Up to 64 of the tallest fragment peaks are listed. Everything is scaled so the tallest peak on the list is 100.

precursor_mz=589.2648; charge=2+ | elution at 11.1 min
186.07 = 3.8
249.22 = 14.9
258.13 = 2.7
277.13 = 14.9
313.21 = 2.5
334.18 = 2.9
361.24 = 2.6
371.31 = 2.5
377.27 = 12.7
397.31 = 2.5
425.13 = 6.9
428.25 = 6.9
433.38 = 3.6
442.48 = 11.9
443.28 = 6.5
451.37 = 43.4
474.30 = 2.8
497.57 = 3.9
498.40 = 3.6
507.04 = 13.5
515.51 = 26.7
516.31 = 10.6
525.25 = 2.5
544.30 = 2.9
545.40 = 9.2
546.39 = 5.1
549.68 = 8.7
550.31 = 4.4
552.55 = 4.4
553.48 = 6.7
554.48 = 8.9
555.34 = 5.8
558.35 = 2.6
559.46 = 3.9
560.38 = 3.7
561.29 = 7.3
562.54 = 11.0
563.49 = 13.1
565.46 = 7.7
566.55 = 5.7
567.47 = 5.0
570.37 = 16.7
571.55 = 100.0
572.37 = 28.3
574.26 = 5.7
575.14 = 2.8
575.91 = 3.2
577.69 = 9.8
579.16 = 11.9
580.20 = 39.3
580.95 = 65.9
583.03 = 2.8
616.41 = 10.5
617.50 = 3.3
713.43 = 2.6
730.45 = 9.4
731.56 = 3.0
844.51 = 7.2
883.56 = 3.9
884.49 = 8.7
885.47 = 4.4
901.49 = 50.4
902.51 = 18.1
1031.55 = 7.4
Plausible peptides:
#1 FEGNNTSGSHK - 99%
PTMs: none; Chemical formula: C48H72N16O19; Explained intensity: 46%; Measured neutral mass: 1176.515 Da; Residues whose order the peaks leave open: F1-E2, S9-H10
Fragment annotation:
371.31 → y3
428.25 → y4
515.51 → y5
616.41 → y6
730.45 → y7
844.51 → y8
901.49 → y9
451.37 → y9^2+
277.13 → b2
334.18 → b3
562.54 → b5
1031.55 → b10
713.43 → y7-NH3
883.56 → y9-H2O
884.49 → y9-NH3
442.48 → y9-H2O^2+
507.04 → y10-H2O^2+
544.30 → b5-H2O
545.40 → b5-NH3
249.22 → a2
580.20 → parent-H2O^2+
516.31 → y5 M+1
617.50 → y6 M+1
731.56 → y7 M+1
885.47 → y9-NH3 M+1
902.51 → y9 M+1

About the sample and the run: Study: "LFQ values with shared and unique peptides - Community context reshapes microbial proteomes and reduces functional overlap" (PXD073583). Recorded for this sample: medium: YCFA medium. The protease here was trypsin. MS2 fragmentation method: CID. MS2 resolution: low (0.5 m/z tolerance).